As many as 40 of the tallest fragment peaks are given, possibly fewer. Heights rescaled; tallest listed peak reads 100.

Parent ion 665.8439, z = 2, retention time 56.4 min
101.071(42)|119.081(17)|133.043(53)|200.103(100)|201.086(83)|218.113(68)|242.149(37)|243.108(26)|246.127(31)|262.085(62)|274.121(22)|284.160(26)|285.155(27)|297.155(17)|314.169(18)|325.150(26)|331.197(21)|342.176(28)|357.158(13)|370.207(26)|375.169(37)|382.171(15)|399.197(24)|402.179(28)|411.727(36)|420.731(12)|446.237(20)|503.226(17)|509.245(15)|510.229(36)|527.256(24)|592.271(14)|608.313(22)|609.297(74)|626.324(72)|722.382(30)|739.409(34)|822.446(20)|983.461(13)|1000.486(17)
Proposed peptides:
  QNVGQVITC[Carbamidomethyl]LQA 99%
Calculated mass: 1329.6711 Da; Mass error: +1.6 ppm; Bond coverage: 8 of 11; From protein: Myophilin-like isoform X1 (LOC116302598, A0A6P8IMJ4); Location: 120-131; Measured neutral mass: 1329.673 Da; Specificity: one end was not made by the enzyme
Peak annotations: {"200.103": "y2-H2O", "201.086": "y2-NH3", "609.297": "b6-NH3", "626.324": "b6", "218.113": "y2", "262.085": "internal TC[Carbamidomethyl]", "133.043": "immonium C(cam)", "101.071": "a1", "242.149": "internal LQ", "375.169": "internal ITC[Carbamidomethyl]", "510.229": "b5-NH3", "739.409": "b7", "246.127": "internal C[Carbamidomethyl]L-CO", "722.382": "b7-NH3", "402.179": "internal C[Carbamidomethyl]LQ", "342.176": "b3", "285.155": "internal VGQ", "243.108": "b2", "325.150": "b3-NH3", "399.197": "b4", "527.256": "b5", "274.121": "internal C[Carbamidomethyl]L", "608.313": "b6-H2O", "331.197": "y3", "822.446": "b8-H2O", "314.169": "y3-NH3", "503.226": "internal TC[Carbamidomethyl]LQ", "1000.486": "b9", "509.245": "b5-H2O", "382.171": "b4-NH3", "592.271": "y5", "357.158": "internal ITC[Carbamidomethyl]-H2O", "983.461": "b9-NH3"}

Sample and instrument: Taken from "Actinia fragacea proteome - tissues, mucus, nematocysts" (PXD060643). Sample from Actinia fragacea. Cleavage enzyme: trypsin. What were the spectra measured on? Q Exactive HF.